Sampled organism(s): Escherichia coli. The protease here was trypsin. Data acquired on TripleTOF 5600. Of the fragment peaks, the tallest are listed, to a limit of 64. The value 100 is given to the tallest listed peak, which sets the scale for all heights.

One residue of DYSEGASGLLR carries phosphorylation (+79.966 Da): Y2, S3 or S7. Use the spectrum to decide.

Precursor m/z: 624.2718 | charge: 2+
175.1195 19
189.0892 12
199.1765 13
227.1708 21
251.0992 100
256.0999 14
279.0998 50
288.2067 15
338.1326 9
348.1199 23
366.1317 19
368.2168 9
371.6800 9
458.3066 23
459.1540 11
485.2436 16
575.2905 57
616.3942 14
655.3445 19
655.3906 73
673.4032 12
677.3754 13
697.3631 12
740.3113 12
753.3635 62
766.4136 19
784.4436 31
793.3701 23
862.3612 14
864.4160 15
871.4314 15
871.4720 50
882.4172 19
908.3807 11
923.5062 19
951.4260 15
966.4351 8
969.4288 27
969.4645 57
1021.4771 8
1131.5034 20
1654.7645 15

Localized to S7: DYSEGAS[Phospho]GLLR. Judged by b3 at 366.1317, y7 at 753.3635 and y8 at 882.4172, the fit is to S7 and not to S3. Ion(s) b2 at 279.0998, y7 at 753.3635 and y9 at 969.4288: match for S7, no match for Y2.

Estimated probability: 0.99
Annotated peaks: 175.1195 y1 | 251.0992 a2 | 279.0998 b2 | 288.2067 y2 | 338.1326 a3 | 348.1199 b3-18 | 366.1317 b3 | 458.3066 y4 | 575.2905 p-98(2+) | 655.3906 y7-98 | 753.3635 y7 | 784.4436 y8-98 | 862.3612 b9-98 | 871.4720 y9-98 | 882.4172 y8 | 951.4260 y9-18 | 969.4288 y9